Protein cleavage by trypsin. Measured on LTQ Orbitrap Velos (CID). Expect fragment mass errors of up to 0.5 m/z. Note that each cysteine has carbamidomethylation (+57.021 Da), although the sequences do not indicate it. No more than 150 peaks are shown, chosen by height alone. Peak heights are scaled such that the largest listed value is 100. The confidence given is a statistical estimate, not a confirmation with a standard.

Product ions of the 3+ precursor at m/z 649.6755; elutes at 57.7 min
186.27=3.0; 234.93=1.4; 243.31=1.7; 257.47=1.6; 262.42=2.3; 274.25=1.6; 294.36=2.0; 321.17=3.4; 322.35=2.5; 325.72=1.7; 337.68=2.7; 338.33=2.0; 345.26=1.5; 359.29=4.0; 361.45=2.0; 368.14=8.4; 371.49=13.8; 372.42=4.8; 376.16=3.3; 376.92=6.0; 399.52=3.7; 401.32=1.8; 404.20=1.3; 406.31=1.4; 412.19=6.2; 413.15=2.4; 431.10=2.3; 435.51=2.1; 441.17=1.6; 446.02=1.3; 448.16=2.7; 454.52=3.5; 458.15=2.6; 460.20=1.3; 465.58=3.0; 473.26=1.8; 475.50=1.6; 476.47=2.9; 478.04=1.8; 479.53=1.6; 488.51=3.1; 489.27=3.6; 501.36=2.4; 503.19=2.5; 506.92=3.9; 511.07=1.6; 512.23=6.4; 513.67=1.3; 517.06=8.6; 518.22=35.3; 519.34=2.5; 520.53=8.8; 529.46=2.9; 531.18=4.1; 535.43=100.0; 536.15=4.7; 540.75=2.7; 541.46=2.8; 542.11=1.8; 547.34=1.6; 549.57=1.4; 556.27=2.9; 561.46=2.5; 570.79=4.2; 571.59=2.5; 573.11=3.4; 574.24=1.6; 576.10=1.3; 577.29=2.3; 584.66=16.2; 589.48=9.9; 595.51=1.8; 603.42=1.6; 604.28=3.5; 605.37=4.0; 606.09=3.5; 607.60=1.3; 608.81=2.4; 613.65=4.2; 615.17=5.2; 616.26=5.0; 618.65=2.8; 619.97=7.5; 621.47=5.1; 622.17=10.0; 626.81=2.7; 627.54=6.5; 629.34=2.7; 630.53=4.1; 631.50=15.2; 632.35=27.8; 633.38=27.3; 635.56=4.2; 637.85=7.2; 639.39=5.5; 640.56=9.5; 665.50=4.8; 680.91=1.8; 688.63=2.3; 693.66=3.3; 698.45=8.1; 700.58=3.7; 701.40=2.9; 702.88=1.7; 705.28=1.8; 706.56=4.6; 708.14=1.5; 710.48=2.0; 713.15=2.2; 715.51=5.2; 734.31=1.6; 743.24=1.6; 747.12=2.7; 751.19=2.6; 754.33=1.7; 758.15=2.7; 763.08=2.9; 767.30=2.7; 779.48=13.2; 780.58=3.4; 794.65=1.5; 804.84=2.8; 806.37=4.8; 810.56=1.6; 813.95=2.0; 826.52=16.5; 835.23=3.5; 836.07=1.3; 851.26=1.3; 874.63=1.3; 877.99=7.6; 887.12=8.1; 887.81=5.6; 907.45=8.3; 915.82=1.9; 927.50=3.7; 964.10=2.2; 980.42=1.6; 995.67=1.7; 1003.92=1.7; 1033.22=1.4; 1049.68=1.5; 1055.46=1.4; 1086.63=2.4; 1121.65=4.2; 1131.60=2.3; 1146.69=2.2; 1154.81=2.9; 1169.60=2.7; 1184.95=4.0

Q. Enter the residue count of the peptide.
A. Residues: 16.

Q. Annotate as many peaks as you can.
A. 371.49 -> y(3) | 518.22 -> y(4) | 665.50 -> y(5) | 779.48 -> y(6) | 907.45 -> y(7) | 1121.65 -> y(9) | 826.52 -> b(7) | 927.50 -> b(8) | 584.66 -> b(10)^2 | 887.12 -> b(15)^2 | 372.42 -> y(3) 13C | 519.34 -> y(4) 13C | 780.58 -> y(6) 13C

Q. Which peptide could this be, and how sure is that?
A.
1. WKDPDAITIQNFFPVR (prob. 0.99)

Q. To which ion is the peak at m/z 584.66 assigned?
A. The ion observed at m/z 584.66 is b(10)^2. It represents the first 10 residues (WKDPDAITIQ), charge 2+.

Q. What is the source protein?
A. Uncharacterized protein (BN1708_002446, A0A0G4KTL5), residues 164 to 179.